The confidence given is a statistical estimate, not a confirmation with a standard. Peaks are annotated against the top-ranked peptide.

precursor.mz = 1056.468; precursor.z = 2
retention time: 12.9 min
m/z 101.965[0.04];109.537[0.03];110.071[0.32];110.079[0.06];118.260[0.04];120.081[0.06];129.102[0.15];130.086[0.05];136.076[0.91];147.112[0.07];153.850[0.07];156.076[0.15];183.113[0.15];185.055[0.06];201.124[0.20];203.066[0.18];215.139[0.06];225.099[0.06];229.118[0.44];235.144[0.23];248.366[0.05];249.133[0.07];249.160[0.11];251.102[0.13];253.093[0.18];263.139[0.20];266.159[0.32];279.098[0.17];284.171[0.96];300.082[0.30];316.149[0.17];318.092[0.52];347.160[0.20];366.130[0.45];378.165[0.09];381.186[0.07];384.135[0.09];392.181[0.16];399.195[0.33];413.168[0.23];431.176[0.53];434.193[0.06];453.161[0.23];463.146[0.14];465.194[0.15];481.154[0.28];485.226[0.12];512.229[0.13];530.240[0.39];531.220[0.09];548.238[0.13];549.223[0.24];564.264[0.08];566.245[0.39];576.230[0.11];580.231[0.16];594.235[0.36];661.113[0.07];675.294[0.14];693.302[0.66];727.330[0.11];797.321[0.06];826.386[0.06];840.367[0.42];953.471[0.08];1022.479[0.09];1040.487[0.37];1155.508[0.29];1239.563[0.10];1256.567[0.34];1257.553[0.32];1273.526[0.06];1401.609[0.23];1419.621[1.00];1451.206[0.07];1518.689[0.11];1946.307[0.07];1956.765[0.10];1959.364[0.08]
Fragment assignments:
1419.621	b12
284.171	y2
136.076	Y immonium
693.302	b6
431.176	b4
318.092	int DSD
366.130	int SDY
229.118	b2
840.367	y6
566.245	a5
530.240	y4
1040.487	y8
594.235	b5
1256.567	y10
399.195	y3
266.159	y2-H2O
110.071	H immonium
300.082	int DSD-H2O
1155.508	y9
481.154	int DSDY
235.144	int YV-CO
413.168	b4-H2O
1401.609	b12-H2O
201.124	a2
263.139	int YV
253.093	int DH
203.066	int DS
279.098	int DY
316.149	b3
465.194	int SDYV
129.102	y1-H2O
675.294	b6-H2O
512.229	y4-H2O
251.102	int DY-CO
576.230	b5-H2O
1518.689	y12
384.135	int MDH
378.165	int DYV
1022.479	y8-H2O
381.186	y3-H2O
147.112	y1
225.099	int DH-CO
185.055	int DS-H2O
120.081	F immonium
130.086	y1-NH3
Call: LDSDYVYTDSLFYMDHK (confident)
Molecular formula: C96H134N20O32S
Bonds covered: 14 of 16
Measured neutral mass: 2110.921 Da

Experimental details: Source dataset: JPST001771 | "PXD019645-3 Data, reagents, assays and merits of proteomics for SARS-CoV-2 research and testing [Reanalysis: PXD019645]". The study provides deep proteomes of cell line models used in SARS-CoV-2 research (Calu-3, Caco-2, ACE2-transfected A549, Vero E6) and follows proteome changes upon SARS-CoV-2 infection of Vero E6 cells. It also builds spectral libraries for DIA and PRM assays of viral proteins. Sample details: material: cells. Digestion: trypsin. Data acquired on Orbitrap Fusion Lumos.